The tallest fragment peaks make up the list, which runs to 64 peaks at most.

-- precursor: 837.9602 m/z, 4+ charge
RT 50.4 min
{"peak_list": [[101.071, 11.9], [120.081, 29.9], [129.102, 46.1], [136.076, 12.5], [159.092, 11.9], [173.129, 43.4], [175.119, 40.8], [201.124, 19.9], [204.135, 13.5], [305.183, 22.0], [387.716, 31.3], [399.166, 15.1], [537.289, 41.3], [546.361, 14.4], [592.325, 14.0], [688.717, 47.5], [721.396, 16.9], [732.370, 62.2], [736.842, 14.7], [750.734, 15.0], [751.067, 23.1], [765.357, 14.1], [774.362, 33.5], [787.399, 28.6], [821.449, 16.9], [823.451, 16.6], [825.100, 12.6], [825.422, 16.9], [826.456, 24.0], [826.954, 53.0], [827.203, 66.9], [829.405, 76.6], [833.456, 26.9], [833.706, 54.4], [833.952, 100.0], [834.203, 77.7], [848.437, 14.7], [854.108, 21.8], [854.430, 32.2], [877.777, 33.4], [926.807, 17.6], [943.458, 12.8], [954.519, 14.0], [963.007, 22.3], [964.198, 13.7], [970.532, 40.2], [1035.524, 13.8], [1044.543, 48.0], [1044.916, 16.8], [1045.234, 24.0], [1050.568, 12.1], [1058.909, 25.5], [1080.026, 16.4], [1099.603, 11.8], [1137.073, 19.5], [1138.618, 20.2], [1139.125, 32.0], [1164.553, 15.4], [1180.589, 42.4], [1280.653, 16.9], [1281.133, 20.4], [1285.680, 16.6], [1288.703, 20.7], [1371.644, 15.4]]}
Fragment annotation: 101.071 [immonium Q], 173.129 [a2], 175.119 [y1], 201.124 [b2], 387.716 [y6(2+)], 537.289 [y9(2+)], 688.717 [y18(3+)], 721.396 [b13(2+)], 750.734 [y20(3+)], 751.067 [y20(3+)+i], 833.456 [prec-18(4+)], 833.706 [prec-17(4+)], 833.952 [prec-17(4+)+i], 834.203 [prec-17(4+)+2i], 848.437 [y15(2+)], 943.458 [y8-17], 954.519 [y17(2+)], 1058.909 [b29(3+)], 1099.603 [b10], 1138.618 [b21(2+)], 1139.125 [b21(2+)+i], 1285.680 [b12]
Top candidate: TVQSALTIREADRIVHALTAELGELRNSER (prob. 0.90)
PTMs: none; Monoisotopic mass: 3347.7910 Da; Precursor error: +6.2 ppm; Backbone bonds with an ion: 8 of 29; Source protein: Prepilin-type N-terminal cleavage/methylation domain-containing protein (Amuc_1524, B2ULF8); Residues: 43-72; Organism: Akkermansia muciniphila; Observed mass: 3347.812 Da; Order not shown by the fragments: T1-V2, Q3-E10, A11-D12, I14-V15, H16-E21, L22-E24, L25-E29

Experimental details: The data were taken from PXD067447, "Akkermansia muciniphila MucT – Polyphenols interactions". This one is from Akkermansia muciniphila ATCC BAA-835. Sample details: strain: MucT (ATCC BAA-835); material: cells; medium: basal medium; treatment: vehicle control; time: 12 h. The peptides come from proteins digested with trypsin. The spectra come from Orbitrap Exploris 480, and fragmentation was by HCD.